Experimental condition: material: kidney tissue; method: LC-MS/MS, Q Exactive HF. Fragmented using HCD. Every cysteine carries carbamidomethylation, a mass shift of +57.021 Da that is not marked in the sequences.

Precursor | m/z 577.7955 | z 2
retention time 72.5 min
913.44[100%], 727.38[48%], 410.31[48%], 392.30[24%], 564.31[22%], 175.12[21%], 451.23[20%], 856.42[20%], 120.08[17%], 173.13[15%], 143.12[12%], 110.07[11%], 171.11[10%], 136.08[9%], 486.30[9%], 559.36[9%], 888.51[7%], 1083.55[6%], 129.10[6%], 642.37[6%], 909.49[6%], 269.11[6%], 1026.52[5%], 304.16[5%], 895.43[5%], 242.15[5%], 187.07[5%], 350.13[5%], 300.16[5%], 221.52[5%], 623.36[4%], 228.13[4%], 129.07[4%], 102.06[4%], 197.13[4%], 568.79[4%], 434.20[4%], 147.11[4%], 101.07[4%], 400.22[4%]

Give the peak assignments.
- y1 +R, 175.12
- y2 +E, 304.16
- y3 +F, 451.23
- y4 +L, 564.31
- y5 +Y, 727.38
- y6 +E, 856.42
- y7 +G, 913.44
- y8 +L, 1026.52
- y9 +G, 1083.55
- b2 +AG, 129.07
- b3 +L, 242.15
- y3-NH3, 434.20
- y7-H2O, 895.43
- a2, 101.07
- precursor-H2O^2+, 568.79
- internal GL-CO, 143.12
- internal GL, 171.11
- internal GE, 187.07
- internal GLG, 228.13
- internal LGE, 300.16
- internal GEY, 350.13
- immonium E, 102.06
- immonium F, 120.08
- immonium Y, 136.08

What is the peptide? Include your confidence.
1. AGLGEYLFER, probability 0.99

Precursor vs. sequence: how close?
By calculation the m/z is 577.7957, which means an error of -0.3 ppm.